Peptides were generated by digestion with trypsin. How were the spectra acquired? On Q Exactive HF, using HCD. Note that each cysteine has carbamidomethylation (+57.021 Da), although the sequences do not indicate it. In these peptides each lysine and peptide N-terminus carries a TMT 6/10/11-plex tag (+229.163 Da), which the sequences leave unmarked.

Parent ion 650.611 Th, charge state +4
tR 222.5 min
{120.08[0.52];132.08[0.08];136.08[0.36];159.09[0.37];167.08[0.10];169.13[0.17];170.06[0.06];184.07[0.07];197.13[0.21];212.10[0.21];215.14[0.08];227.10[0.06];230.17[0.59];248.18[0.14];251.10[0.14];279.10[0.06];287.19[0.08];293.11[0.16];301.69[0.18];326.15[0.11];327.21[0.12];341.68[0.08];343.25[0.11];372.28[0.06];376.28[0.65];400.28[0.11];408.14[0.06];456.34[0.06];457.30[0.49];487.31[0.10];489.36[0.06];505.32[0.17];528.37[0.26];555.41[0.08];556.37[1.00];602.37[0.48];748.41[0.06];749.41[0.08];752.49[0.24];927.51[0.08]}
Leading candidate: GIGVPVITDYEIWPNNPEK
How sure: very high, 99%
Modifications: only the fixed ones | Backbone bonds with an ion: 9 of 18 | Observed mass: 2598.415 Da
Marked peaks: imm. Y (136.08); imm. W (159.09); int(VP-CO) (169.13); int(VP) (197.13); int(PN) (212.10); int(IT) (215.14); int(PE) (227.10); cleaved tag (230.17); int(DY-CO) (251.10); int(DY) (279.10); b(1) (287.19); int(YE) (293.11); y(3)²⁺ (301.69); int(PNN) (326.15); a(2) (372.28); y(1) (376.28); b(2) (400.28); int(DYE) (408.14); b(3) (457.30); y(2)-H2O (487.31); y(2) (505.32); a(4) (528.37); b(4) (556.37); y(3) (602.37); b(6) (752.49); y(6) (927.51)